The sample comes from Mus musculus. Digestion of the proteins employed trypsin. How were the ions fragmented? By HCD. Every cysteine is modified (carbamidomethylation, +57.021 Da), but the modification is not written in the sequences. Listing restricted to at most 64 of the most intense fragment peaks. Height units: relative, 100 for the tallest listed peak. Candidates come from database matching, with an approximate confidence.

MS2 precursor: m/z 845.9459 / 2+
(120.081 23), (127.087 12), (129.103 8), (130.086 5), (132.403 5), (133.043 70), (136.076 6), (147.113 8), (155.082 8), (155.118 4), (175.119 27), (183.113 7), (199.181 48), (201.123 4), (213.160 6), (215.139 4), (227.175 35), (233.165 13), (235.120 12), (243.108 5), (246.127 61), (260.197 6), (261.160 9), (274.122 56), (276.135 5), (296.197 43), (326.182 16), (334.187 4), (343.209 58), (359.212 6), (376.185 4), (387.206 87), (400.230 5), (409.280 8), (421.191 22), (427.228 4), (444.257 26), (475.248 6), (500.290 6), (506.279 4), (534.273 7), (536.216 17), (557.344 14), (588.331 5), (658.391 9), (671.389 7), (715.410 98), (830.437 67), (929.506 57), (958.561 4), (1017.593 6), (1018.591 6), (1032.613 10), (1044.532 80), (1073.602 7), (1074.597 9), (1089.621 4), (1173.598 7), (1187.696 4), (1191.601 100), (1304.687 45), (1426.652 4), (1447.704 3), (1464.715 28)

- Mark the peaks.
  175.119	y1
343.209	y3
444.257	y4
557.344	y5
658.391	y6
715.410	y7
830.437	y8
929.506	y9
1044.532	y10
1191.601	y11
1304.687	y12
1464.715	y13
227.175	b2
387.206	b3
500.290	b4
326.182	y3-NH3
427.228	y4-NH3
1173.598	y11-H2O
199.181	a2
359.212	a3
215.139	internal TL
233.165	internal LF-CO
246.127	internal LC-CO
261.160	internal LF
274.122	internal LC
376.185	internal LFD
421.191	internal CLF
534.273	internal LCLF
536.216	internal CLFD
120.081	immonium F
133.043	immonium C(cam)

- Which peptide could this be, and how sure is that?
  ILCLFDVDGTLTPAR
Probability: 99%